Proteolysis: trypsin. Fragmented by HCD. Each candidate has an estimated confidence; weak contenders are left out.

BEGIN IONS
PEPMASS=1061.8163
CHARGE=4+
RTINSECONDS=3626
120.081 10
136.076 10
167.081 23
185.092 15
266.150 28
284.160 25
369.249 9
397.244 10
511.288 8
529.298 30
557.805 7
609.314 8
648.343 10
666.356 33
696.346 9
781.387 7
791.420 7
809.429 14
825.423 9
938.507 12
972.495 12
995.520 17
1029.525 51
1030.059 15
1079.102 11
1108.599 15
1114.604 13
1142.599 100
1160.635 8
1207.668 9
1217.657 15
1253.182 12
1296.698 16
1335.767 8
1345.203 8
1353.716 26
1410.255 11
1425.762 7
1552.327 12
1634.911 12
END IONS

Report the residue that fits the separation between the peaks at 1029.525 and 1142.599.
The gap amounts to 113.074; the matching residue is leucine or isoleucine (L/I) at residue mass 113.084.

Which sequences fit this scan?
GFPVAHSIYGIPSVINSANYVYFLGLEKVLTLDHPDAVK
Confidence in the match: confident, 99%

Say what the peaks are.
b11 = 1142.599; b10 = 1029.525; y6 = 666.356; y5 = 529.298; internal PSV-H2O = 266.150; y24^2+ = 1353.716; internal PSV = 284.160; internal PS-H2O = 167.081; y9 = 995.520; y23^2+ = 1296.698; y21^2+ = 1217.657; y10 = 1108.599; internal PS = 185.092; b8 = 809.429; a11 = 1114.604; y15 = 1634.911; b9 = 972.495; y22^2+ = 1253.182; y25^2+ = 1410.255; y19^2+ = 1079.102; imm F = 120.081; imm Y = 136.076; internal IPSV = 397.244; y6-H2O = 648.343; b7 = 696.346; y11 = 1207.668; y24-NH3^2+ = 1345.203; y5-H2O = 511.288; y12 = 1335.767; y20^2+ = 1160.635; b6 = 609.314; b8-H2O = 791.420; y7 = 781.387; b14 = 1425.762

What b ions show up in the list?
b6, b7, b8, b9, b10, b11 and b14.